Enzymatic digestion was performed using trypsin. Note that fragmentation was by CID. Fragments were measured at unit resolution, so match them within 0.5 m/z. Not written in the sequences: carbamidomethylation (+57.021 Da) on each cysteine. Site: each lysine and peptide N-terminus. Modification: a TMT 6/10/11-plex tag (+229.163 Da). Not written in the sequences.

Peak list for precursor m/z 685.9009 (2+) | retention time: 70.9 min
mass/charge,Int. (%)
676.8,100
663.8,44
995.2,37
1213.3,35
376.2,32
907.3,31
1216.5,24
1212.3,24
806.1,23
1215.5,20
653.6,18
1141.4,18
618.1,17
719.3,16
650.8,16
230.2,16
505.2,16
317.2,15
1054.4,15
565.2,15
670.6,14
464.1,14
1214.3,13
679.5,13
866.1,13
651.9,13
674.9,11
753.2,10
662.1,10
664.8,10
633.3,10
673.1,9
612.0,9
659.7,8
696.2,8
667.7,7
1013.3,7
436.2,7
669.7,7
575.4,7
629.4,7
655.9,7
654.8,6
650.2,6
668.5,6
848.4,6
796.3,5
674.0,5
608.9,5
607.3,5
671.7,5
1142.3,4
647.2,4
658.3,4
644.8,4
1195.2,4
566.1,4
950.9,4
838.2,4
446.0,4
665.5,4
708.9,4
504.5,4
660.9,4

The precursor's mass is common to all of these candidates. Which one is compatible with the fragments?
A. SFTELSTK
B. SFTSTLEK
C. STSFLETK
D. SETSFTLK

B
Per candidate, the matched b and y ions number 8 for A, 14 for B, 8 for C and 5 for D.

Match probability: 0.99
Peak annotations:
317.2 b1
376.2 y1
436.2 a2
446.0 b2-H2O
464.1 b2
505.2 y2
565.2 b3
566.1 b3 isotope
618.1 y3
676.8 precursor-H2O++
719.3 y4
753.2 b5
806.1 y5
848.4 b6-H2O
866.1 b6
907.3 y6
995.2 b7
1054.4 y7